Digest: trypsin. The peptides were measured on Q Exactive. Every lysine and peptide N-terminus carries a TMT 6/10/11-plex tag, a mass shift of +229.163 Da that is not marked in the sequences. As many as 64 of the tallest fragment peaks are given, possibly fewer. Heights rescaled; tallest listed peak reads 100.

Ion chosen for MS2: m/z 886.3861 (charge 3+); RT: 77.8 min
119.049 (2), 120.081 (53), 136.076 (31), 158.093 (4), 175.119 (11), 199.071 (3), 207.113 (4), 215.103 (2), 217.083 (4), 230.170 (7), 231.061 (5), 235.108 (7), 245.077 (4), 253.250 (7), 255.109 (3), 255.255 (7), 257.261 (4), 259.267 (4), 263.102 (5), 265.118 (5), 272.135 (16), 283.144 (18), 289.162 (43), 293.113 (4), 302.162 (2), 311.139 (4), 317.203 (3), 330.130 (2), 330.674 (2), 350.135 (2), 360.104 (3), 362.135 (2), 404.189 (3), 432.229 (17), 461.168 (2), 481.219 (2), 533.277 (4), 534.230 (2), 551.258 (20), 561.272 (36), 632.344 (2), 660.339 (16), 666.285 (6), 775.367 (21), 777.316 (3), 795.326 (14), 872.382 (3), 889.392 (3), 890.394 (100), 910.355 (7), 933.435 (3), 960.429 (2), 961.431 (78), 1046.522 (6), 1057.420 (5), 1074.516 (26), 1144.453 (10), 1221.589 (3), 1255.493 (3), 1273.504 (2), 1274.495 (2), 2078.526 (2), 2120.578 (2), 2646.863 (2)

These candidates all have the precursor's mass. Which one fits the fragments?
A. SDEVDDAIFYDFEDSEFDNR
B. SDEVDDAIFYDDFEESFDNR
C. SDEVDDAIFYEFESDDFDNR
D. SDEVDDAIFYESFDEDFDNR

Candidate D.

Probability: 0.99
Ions assigned: Imm-F 120.081; Imm-Y 136.076; y1-NH3 158.093; y1 175.119; internal ES-H2O 199.071; internal SF-CO 207.113; internal VD 215.103; internal ES 217.083; cleaved tag 230.170; internal DD 231.061; internal SF 235.108; internal DE 245.077; internal FD 263.102; internal YE-CO 265.118; y2-NH3 272.135; internal FY-CO 283.144; y2 289.162; internal YE 293.113; internal FY 311.139; b1 317.203; internal VDD 330.130; internal SFD 350.135; internal DED 360.104; y3 404.189; b2 432.229; a3 533.277; y4-NH3 534.230; y4 551.258; b3 561.272; a4 632.344; b4 660.339; y5 666.285; b5 775.367; y6-H2O 777.316; y6 795.326; b6-H2O 872.382; b6 890.394; y7 910.355; a7 933.435; b7 961.431; a8 1046.522; y8 1057.420; b8 1074.516; y9 1144.453; b9 1221.589; y10-H2O 1255.493; y10 1273.504